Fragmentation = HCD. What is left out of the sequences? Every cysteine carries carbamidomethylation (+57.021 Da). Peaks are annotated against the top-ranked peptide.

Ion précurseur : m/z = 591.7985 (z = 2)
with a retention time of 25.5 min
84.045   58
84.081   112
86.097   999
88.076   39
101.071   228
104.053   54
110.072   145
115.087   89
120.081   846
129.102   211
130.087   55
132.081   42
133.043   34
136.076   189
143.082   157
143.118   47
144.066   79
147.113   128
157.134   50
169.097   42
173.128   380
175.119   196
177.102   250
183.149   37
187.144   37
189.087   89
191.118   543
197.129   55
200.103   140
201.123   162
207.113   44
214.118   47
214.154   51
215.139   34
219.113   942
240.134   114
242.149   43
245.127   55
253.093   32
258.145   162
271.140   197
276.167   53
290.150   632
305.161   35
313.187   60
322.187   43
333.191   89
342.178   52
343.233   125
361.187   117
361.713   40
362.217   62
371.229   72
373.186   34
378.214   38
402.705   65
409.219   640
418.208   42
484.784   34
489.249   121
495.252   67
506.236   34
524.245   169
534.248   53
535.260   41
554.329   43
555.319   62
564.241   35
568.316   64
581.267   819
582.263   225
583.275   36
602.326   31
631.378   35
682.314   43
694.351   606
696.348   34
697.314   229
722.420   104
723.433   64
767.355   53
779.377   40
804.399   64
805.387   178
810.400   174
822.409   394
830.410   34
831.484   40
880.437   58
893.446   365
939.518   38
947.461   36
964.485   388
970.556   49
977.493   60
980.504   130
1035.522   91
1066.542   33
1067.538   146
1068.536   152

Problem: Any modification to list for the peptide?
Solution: Yes, specifically deamidation on N8.

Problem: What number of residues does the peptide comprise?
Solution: It has 11 residues.

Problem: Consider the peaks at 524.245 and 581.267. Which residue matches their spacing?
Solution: Spacing 57.022 -> glycine (G), residue mass 57.021.

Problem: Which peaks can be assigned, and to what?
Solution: 86.097 [Imm-L/I] | 219.113 [b2] | 120.081 [Imm-F] | 581.267 [y5] | 409.219 [y3] | 290.150 [b3] | 694.351 [y6] | 191.118 [a2] | 822.409 [y7] | 964.485 [y9] | 893.446 [y8] | 101.071 [Imm-Q] | 271.140 [internal-AAQ] | 175.119 [y1] | 805.387 [y7-NH3] | 524.245 [y4] | 143.082 [internal-AA] | 200.103 [internal-AQ] | 489.249 [b5] | 361.187 [b4] | 1035.522 [y10] | 115.087 [internal-AA-CO] | 333.191 [a4] | 402.705 [y7-H2O(2+)] | 804.399 [y7-H2O] | 313.187 [internal-AQI] | 84.045 [Imm-Q-NH3] | 342.178 [internal-AAAQ] | 214.154 [internal-QI-CO] | 214.118 [internal-AAA] | 242.149 [internal-QI] | 322.187 [y2] | 947.461 [y9-NH3] | 564.241 [y5-NH3] | 305.161 [y2-NH3] | 506.236 [y4-H2O] | 602.326 [b6]

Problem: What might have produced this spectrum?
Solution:
#1 FAAAQIGN(+0.98)SFR (99%)